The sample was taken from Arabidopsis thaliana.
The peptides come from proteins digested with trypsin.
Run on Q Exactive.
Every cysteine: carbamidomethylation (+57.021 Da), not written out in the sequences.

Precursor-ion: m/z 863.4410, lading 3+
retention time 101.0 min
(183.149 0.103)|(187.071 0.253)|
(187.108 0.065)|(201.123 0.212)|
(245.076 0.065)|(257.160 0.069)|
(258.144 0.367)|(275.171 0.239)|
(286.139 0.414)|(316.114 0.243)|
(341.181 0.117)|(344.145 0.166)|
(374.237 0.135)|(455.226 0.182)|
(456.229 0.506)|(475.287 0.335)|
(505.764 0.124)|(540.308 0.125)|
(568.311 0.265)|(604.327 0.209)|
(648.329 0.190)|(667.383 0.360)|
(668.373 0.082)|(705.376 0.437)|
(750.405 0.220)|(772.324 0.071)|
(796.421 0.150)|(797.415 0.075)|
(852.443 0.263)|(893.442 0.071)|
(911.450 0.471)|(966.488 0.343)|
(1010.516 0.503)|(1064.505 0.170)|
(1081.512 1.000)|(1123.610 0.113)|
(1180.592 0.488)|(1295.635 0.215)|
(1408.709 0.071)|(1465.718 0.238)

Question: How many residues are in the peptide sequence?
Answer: It has 23 residues.

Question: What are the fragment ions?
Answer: 201.12: internal-TV, 245.08: internal-ED, 257.16: y2-H2O, 258.14: y2-NH3, 275.17: y2, 286.14: internal-IGD, 341.18: b3, 344.15: internal-VED, 374.24: y3, 455.23: b4, 456.23: b8++, 475.29: y4, 505.76: b9++, 568.31: b5, 604.33: y5, 648.33: b12++, 667.38: b6, 705.38: y6, 796.42: b7, 852.44: y7, 893.44: b8-H2O, 911.45: b8, 966.49: y8, 1010.52: b9, 1064.51: y9-NH3, 1081.51: y9, 1123.61: b10, 1180.59: y10, 1295.64: b12, 1408.71: b13, 1465.72: y13

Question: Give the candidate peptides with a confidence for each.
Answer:
1. PDKNIVEDVIGDLVDNFTETVQK: 0.99

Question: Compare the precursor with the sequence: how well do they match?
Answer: theoretical_mz=863.4412; error=-0.2 ppm.

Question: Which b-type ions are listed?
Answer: b3, b4, b5, b6, b7, b8, b9, b10, b12 and b13.

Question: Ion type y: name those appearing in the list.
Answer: y2, y3, y4, y5, y6, y7, y8, y9, y10 and y13.

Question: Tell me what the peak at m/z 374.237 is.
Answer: The ion observed at m/z 374.237 is y3. It represents the last 3 residues (VQK), charge 1+.